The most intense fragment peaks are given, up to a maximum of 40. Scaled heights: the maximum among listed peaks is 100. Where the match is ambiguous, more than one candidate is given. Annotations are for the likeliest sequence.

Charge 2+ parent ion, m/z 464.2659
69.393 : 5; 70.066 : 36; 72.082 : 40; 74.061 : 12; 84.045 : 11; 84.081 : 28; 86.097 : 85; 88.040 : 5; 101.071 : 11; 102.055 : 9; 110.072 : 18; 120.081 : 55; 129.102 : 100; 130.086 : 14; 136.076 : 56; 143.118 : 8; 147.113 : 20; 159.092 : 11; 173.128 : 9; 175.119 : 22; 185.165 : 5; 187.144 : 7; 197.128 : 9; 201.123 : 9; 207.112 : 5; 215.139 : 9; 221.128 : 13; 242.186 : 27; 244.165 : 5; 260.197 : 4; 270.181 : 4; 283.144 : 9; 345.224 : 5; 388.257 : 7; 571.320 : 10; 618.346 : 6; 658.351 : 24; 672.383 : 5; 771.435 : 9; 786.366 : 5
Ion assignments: y1 +R 175.12; y3 +AV 345.22; y5 +PE 571.32; y6 +S 658.35; y7 +L 771.44; b2 +(+57.02)-VL 270.18; a1 129.10; a2 242.19; internal LS-CO 173.13; internal LS 201.12; immonium P 70.07; immonium V 72.08; immonium E-H2O 84.05; immonium L/I 86.10; immonium E 102.06
Candidate sequences:
* (+57.02)-VLSPEAVR | leaning, 70%
Observed mass: 926.517 Da

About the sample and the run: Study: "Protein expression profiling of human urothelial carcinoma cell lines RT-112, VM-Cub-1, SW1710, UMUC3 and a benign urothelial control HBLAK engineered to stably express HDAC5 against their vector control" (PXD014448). Taxon: Homo sapiens. Conditions of this sample: strain: SW1710; material: cultured cells; genotype: empty vector control; health: urothelial carcinoma; medium: DMEM GlutaMAX with 10% fetal calf serum. The digestion used trypsin. Which instrument and fragmentation? Q Exactive and HCD.